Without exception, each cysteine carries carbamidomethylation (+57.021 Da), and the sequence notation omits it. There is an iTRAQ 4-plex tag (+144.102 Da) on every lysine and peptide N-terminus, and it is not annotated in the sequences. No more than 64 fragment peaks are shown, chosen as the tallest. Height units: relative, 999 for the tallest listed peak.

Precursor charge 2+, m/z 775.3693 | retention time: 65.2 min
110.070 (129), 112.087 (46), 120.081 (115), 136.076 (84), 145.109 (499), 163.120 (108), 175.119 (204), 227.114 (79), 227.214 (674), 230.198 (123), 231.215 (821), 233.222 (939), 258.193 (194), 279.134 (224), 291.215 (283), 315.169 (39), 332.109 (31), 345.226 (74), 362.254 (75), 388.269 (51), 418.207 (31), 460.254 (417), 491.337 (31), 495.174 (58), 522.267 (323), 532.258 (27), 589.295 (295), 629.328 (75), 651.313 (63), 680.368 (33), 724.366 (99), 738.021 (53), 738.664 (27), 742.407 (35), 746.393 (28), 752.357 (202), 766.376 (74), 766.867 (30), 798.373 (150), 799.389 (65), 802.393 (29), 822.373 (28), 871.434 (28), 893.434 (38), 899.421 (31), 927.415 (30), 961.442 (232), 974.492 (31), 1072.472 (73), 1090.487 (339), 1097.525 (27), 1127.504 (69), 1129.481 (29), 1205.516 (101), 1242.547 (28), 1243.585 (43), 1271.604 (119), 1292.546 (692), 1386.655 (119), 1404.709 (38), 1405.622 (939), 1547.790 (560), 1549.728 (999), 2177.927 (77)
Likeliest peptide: LSDEYFESRPY
Estimated probability: 0.99
Modified residues: only the fixed ones
Explained intensity: 49%
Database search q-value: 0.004
Source protein: Pyridoxine/pyridoxamine 5'-phosphate oxidase (pdxH, Q5F8V2)
Species: Neisseria gonorrhoeae
Fragment assignments: y2 at 279.134, y4 at 522.267, y5 at 651.313, y6 at 798.373, y7 at 961.442, y8 at 1090.487, y9 at 1205.516, y10 at 1292.546, b1 at 258.193, b2 at 345.226, b3 at 460.254, b4 at 589.295, b5 at 752.357, b6 at 899.421, b9 at 1271.604, y3-NH3 at 418.207, y8-H2O at 1072.472, a1 at 230.198, a5 at 724.366, a6 at 871.434, precursor at 1549.728, internal-SDE at 332.109, internal-SDEY at 495.174, immonium R-NH3 at 112.087, immonium F at 120.081, immonium Y at 136.076, cleaved tag at 145.109

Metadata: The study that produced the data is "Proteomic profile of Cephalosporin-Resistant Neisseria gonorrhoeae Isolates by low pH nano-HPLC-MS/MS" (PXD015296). The sample was sourced from Neisseria gonorrhoeae. The study compares the whole-cell proteomes of three extended-spectrum cephalosporin-resistant Neisseria gonorrhoeae clinical isolates with the susceptible reference strain ATCC 49226 to explore resistance mechanisms. All four strains were labelled with iTRAQ 4plex, mixed, and fractionated by high-pH reversed-phase chromatography before low-pH nano-LC-MS/MS. Experimental condition: material: cells; medium: GC agar; time: 20 h growth; extract: whole-cell lysate, tryptic peptides; itraq channels: reference strain ATCC 49226 (114) and three cephalosporin-resistant clinical isolates (115, 116, 117). Proteolysis was carried out with trypsin. The peptides were measured on Q Exactive.